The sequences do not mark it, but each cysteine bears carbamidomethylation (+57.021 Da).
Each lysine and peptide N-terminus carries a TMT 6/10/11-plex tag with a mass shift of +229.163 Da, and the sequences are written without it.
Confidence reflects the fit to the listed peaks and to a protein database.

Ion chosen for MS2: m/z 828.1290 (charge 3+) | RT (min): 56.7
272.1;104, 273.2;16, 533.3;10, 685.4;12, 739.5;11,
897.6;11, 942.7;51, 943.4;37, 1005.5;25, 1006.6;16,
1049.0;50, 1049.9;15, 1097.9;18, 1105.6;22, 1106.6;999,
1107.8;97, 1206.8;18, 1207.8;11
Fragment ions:
272.1: y(2)
533.3: b(3)
942.7: b(14)^2
1005.5: b(8)
1006.6: b(8)+i
1049.0: b(16)^2
Peptide call: TAMAQGSEPLVLVKPDDPR
How sure: very likely, 90%
PTMs: only the fixed ones; Chemical formula: C103[13C]8H186N26[15N]2O33S; Monoisotopic mass: 2481.3667 Da; Bond coverage: 5 of 18; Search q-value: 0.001

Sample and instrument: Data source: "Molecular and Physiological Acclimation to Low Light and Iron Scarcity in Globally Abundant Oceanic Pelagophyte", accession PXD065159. Biological source: Pelagomonas calceolata. Conditions of this sample: strain: CCMP1756; material: cells; medium: Aquil synthetic seawater; mixed conditions: iron replete, deplete and resupply at high and low light, day and night, plus pooled reference; fraction: 10. The digestion used trypsin. Instrument used: LTQ Orbitrap Velos. Fragmentation used: CID. Fragment masses are of low resolution, good to about 0.5 m/z.